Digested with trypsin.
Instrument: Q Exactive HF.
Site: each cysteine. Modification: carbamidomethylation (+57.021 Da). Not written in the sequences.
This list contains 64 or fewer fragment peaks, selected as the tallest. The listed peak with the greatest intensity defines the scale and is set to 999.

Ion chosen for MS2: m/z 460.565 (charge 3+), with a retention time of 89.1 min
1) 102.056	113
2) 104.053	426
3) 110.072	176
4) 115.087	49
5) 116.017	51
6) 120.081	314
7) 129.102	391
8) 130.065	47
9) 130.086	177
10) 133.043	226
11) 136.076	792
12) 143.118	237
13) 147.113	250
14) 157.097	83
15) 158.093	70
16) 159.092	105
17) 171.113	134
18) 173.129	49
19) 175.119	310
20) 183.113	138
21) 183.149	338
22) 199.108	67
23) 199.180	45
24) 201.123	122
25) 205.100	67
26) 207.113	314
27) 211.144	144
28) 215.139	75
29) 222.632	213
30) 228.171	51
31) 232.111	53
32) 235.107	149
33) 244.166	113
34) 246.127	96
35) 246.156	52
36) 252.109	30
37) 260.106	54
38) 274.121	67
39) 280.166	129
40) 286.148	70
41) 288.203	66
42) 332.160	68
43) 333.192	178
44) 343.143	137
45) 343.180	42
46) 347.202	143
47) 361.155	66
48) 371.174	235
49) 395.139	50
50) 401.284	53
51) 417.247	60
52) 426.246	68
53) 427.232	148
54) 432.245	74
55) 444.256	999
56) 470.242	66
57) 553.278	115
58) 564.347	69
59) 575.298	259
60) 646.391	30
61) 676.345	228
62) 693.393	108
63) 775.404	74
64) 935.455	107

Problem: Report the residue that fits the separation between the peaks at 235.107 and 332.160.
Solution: They sit 97.053 apart, and that matches proline (P) (residue mass 97.053).

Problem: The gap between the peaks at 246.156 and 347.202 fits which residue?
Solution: The spacing of 101.046 matches threonine (T), whose residue mass is 101.048.

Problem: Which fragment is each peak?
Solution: 175.119 is y1, 246.156 is y2, 347.202 is y3, 444.256 is y4, 222.632 is y4²⁺, 575.298 is y5, 676.345 is y6, 235.107 is b2, 332.160 is b3, 158.093 is y1-NH3, 426.246 is y4-H2O, 427.232 is b4-H2O, 207.113 is a2, 171.113 is int. PT-CO, 173.129 is int. VT-CO, 183.113 is int. VT-H2O, 183.149 is int. PI-CO, 199.108 is int. PT, 201.123 is int. VT, 211.144 is int. PI, 232.111 is int. CV-CO, 246.127 is int. IC-CO, 260.106 is int. CV, 274.121 is int. IC, 343.143 is int. CVT-H2O, 361.155 is int. CVT, 371.174 is int. PIC, 470.242 is int. PICV, 104.053 is imm M, 133.043 is imm C(cam), 136.076 is imm Y

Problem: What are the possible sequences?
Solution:
1. YAPICVTMPTAR: almost certain